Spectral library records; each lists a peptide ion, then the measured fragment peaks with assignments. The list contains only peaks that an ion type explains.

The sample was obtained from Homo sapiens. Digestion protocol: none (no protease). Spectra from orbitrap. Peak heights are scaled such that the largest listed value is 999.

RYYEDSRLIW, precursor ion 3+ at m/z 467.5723
{102.055, 86} (imm E),
{136.076, 746} (imm Y),
{159.092, 185} (imm W),
{205.097, 247} (y1),
{455.242, 66} (a3),
{483.235, 128} (b3),
{674.397, 84} (y5),
{727.306, 339} (b5),
{789.423, 100} (y6),
{942.445, 108} (a7),
{952.428, 127} (b7-H2O),
{970.437, 999} (b7),
{1083.519, 344} (b8),
{1168.611, 613} (a9),
{1196.605, 211} (b9)
Probability correct: 99%

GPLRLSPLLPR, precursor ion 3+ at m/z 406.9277
{86.096, 290} (imm L/I),
{127.086, 239} (a2),
{155.081, 80} (b2),
{367.244, 45} (y3-H2O),
{424.269, 71} (b4),
{467.304, 50} (y8-H2O(2+)),
{581.373, 71} (y10(2+)),
{595.390, 421} (y5),
{624.385, 38} (b6),
{682.424, 47} (y6),
{795.515, 56} (y7),
{951.611, 218} (y8),
{1064.695, 999} (y9),
{1161.744, 143} (y10),
{1218.773, 156} (p)
Probability correct: 99%

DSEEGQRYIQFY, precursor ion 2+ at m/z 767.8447
{120.081, 999} (imm F),
{136.076, 447} (imm Y),
{175.071, 77} (a2),
{182.081, 443} (y1),
{185.056, 73} (b2-H2O),
{203.066, 86} (b2),
{314.099, 130} (b3-H2O),
{329.149, 413} (y2),
{439.197, 181} (y3-H2O),
{802.332, 200} (b7),
{889.454, 84} (y6),
{937.396, 99} (a8),
{965.392, 308} (b8),
{1050.482, 506} (a9),
{1074.529, 304} (y8),
{1078.480, 646} (b9),
{1178.535, 239} (a10),
{1203.582, 142} (y9),
{1206.540, 995} (b10),
{1534.685, 110} (p)
Probability correct: 99%

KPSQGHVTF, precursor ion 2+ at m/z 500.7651
{70.066, 232} (imm P),
{72.081, 476} (imm V),
{74.061, 105} (imm T),
{84.045, 36} (imm Q-NH3),
{84.081, 634} (imm K-NH3),
{101.107, 56} (a1),
{110.072, 103} (imm H),
{120.081, 145} (imm F),
{166.086, 206} (y1),
{173.129, 34} (int VT-CO),
{201.123, 92} (int VT),
{226.155, 89} (b2),
{249.122, 73} (y2-H2O),
{267.134, 401} (y2),
{309.652, 57} (b6-NH3(2+)),
{507.233, 154} (int PSQGH),
{606.299, 154} (int PSQGHV),
{617.312, 49} (b6-H2O),
{618.292, 118} (b6-NH3),
{635.325, 999} (b6),
{706.399, 200} (a7),
{734.392, 405} (b7),
{817.431, 287} (b8-H2O),
{835.442, 246} (b8),
{872.421, 170} (y8)
Probability correct: 99%